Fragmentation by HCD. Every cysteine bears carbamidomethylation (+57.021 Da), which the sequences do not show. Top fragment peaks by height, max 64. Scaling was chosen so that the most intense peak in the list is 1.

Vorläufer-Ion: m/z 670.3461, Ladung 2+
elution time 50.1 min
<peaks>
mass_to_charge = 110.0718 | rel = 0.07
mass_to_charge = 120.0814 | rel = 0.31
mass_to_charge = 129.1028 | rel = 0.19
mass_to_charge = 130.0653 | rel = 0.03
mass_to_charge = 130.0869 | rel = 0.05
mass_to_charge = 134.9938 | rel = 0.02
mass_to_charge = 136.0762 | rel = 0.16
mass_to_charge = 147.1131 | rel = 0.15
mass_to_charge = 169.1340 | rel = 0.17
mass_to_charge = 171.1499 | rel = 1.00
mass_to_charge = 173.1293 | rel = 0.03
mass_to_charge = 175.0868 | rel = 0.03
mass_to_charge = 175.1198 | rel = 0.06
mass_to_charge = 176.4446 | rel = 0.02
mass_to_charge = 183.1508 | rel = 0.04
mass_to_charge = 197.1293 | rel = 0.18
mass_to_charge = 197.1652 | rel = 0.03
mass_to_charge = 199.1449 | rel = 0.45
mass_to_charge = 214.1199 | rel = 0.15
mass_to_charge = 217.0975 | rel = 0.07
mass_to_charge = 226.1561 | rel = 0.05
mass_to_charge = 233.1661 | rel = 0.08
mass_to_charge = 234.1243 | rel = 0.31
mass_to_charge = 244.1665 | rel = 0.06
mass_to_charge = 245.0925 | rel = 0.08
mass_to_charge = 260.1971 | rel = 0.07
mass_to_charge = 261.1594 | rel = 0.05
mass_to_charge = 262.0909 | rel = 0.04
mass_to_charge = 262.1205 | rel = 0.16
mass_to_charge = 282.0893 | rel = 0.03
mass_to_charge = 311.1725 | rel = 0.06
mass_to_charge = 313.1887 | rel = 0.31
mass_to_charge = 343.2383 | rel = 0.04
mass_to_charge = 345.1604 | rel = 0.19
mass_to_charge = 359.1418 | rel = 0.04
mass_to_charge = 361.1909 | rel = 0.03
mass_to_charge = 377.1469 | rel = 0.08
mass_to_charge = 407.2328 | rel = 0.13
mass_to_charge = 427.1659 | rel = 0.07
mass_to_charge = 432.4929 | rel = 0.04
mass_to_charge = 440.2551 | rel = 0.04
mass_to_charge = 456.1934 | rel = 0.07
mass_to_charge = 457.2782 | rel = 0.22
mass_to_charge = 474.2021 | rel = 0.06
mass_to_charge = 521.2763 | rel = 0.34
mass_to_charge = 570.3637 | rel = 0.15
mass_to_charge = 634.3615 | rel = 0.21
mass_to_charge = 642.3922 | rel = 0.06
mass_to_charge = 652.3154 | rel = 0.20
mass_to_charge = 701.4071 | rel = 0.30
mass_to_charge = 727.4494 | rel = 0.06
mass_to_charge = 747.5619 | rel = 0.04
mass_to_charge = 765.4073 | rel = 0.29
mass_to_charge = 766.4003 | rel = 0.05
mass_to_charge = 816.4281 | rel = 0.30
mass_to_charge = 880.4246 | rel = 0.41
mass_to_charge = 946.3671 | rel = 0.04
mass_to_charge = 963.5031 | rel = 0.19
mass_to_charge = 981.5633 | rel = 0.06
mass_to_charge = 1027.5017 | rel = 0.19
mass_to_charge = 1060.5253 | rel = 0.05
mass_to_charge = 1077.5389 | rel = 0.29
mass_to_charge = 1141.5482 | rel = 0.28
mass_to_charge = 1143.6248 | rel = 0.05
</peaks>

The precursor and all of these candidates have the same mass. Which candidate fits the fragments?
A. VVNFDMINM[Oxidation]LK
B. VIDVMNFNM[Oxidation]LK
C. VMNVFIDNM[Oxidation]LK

Option A. Number of matched b and y ions: 11 for A, 4 for B and 5 for C.

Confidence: 99%
Fragment annotation:
120.0814  Imm-F
129.1028  y_1-18
130.0869  y_1-17
147.1131  y_1
171.1499  a_2
199.1449  b_2
214.1199  VN internal
234.1243  NF-28 internal
260.1971  y_2
262.1205  NF internal
313.1887  b_3
361.1909  VNF internal
377.1469  NFD internal
407.2328  y_3
457.2782  y_4-64
474.2021  DMIN internal
521.2763  y_4
570.3637  y_5-64
634.3615  y_5
701.4071  y_6-64
765.4073  y_6
816.4281  y_7-64
880.4246  y_7
963.5031  y_8-64
1027.5017  y_8
1077.5389  y_9-64
1141.5482  y_9